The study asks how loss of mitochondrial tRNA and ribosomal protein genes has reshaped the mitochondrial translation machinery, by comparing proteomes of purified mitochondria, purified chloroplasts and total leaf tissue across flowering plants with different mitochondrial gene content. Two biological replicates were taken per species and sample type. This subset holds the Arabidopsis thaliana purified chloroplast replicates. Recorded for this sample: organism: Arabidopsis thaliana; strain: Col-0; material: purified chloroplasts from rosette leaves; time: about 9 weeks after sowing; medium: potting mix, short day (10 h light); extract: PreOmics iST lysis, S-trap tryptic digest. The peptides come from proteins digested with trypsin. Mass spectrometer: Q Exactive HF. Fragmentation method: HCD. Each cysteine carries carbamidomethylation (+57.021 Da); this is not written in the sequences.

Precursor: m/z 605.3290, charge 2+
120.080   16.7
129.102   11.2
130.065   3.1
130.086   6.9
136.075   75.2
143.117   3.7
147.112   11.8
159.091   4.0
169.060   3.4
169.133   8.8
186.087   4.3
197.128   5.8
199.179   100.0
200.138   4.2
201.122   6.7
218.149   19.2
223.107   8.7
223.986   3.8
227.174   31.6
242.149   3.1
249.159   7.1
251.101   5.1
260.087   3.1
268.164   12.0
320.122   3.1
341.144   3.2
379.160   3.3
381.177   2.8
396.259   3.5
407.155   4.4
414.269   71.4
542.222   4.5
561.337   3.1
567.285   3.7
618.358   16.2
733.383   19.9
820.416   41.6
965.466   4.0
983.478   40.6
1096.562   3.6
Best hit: LLYSDGFPVAK (confidence 99%)
Mods: none
Theoretical neutral mass: 1208.6441 Da
Precursor error: -0.6 ppm
Matched intensity: 92%
Cleavages seen: 9 of 10
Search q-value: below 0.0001
Measured neutral mass: 1208.643 Da
Fragment matches: {"147.11": "y(1)", "218.15": "y(2)", "414.27": "y(4)", "561.34": "y(5)", "618.36": "y(6)", "733.38": "y(7)", "820.42": "y(8)", "983.48": "y(9)", "1096.56": "y(10)", "227.17": "b(2)", "129.10": "y(1)-H2O", "130.09": "y(1)-NH3", "200.14": "y(2)-H2O", "201.12": "y(2)-NH3", "396.26": "y(4)-H2O", "965.47": "y(9)-H2O", "199.18": "a(2)", "169.13": "internal-PV-CO", "197.13": "internal-PV", "223.11": "internal-YS-CO", "251.10": "internal-YS", "260.09": "internal-SDG", "268.16": "internal-PVA", "320.12": "internal-DGF", "407.16": "internal-SDGF", "120.08": "F immonium", "136.08": "Y immonium"}